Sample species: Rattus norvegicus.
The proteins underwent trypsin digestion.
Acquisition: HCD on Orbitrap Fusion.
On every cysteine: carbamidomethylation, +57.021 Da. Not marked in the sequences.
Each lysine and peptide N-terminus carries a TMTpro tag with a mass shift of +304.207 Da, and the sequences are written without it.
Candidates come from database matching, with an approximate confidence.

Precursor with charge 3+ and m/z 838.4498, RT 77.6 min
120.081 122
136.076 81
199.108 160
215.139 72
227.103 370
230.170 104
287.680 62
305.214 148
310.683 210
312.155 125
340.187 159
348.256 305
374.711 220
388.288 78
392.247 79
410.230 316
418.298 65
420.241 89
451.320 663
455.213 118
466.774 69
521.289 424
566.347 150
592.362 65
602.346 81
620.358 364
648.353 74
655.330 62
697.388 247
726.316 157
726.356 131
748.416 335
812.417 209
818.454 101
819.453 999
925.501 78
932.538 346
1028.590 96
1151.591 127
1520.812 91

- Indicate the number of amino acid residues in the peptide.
  Length: 17 residues.

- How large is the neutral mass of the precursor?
  That works out to 2512.328 Da: (m/z − 1.00728) × 3.

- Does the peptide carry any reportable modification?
  No, there is none to report.

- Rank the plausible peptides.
  * SEVQAIIESTPELDMDK - very high

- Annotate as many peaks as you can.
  {"y1": 451.320, "y2": 566.347, "y3": 697.388, "y4": 812.417, "y5": 925.501, "y7": 1151.591, "b1": 392.247, "b2": 521.289, "b3": 620.358, "b4": 748.416, "b5": 819.453, "b6": 932.538, "y10-NH3^2+": 726.356, "b3-H2O": 602.346, "b7-NH3": 1028.590, "a3": 592.362, "int(TP)": 199.108, "int(PE)": 227.103, "int(PEL)": 340.187, "int(PELD)": 455.213, "cleaved tag": 305.214}